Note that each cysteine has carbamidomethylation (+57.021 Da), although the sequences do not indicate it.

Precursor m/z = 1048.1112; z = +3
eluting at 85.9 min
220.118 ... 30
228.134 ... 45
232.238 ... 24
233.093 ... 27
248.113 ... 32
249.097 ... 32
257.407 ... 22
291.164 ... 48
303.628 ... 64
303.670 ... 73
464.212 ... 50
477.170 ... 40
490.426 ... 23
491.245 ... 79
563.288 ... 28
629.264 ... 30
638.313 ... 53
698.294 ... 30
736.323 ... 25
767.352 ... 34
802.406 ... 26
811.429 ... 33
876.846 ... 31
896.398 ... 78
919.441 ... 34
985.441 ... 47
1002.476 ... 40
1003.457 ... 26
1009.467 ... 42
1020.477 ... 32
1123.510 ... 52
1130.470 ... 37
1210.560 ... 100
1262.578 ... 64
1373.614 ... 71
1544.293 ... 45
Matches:
1) QHPPADSSVTMEDMNEYSNIEEFAEGSK - fairly confident, 90%
Modified residues: none | Formula: C131H196N34O52S2 | Calculated mass: 3141.3179 Da | Matched intensity: 59% | Protein: Heterogeneous nuclear ribonucleoprotein D-like (HNRNPDL, O14979) | Residues: 110-137 | Observed mass: 3141.312 Da
Peak assignments: 291.164 y3 | 491.245 y5 | 638.313 y6 | 767.352 y7 | 896.398 y8 | 1009.467 y9 | 1123.510 y10 | 1210.560 y11 | 1373.614 y12 | 919.441 b9 | 1020.477 b10 | 698.294 b13++ | 248.113 b2-H2O | 249.097 b2-NH3 | 629.264 b6-NH3 | 1002.476 b10-H2O | 1003.457 b10-NH3 | 876.846 b16-NH3++ | 228.134 internal-NI | 233.093 internal-TM

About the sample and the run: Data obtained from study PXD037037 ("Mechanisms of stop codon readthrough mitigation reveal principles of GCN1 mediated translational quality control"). Species in the dataset: Caenorhabditis elegans and Homo sapiens. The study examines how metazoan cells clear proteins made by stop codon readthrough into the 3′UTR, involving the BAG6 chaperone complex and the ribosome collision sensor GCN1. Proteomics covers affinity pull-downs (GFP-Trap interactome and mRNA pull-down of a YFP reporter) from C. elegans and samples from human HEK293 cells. Digestion enzyme: trypsin. How were the spectra acquired? On Q Exactive HF, using HCD.